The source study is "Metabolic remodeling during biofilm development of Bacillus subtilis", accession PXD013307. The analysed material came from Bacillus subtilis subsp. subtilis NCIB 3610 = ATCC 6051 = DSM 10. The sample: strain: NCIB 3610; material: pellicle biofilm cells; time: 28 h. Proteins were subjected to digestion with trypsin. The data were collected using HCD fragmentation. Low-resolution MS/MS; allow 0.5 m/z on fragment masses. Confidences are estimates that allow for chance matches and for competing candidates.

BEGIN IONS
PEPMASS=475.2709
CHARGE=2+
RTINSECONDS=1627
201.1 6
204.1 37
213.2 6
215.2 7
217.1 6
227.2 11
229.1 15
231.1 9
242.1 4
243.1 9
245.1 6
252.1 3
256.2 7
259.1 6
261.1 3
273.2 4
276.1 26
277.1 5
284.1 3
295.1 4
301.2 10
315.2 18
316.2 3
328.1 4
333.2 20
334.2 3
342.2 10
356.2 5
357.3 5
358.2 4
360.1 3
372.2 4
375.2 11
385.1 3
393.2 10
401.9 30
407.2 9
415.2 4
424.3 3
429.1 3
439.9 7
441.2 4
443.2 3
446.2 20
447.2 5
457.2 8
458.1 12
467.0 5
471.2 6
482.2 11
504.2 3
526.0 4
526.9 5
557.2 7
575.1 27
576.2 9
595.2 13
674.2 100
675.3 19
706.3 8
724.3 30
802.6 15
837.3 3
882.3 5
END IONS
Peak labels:
y2: 204.1
b2-NH3: 259.1
b2: 276.1
y3: 333.2
b3-H2O: 357.3
b3: 375.2
y7²⁺: 401.9
y4: 446.2
y4 M+1: 447.2
b4: 504.2
y5-H2O: 557.2
y6: 674.2
y6 M+1: 675.3
y7: 802.6
Likeliest peptide: FKVEIEGK
Match probability: 99%
Mods: none; Monoisotopic mass: 948.5280 Da; Bonds covered: 6 of 7; Protein: N-acetyl-L-cysteine deacetylase (sndA, O34980); Observed mass: 948.527 Da; Order not fixed by the main ion series: G7-K8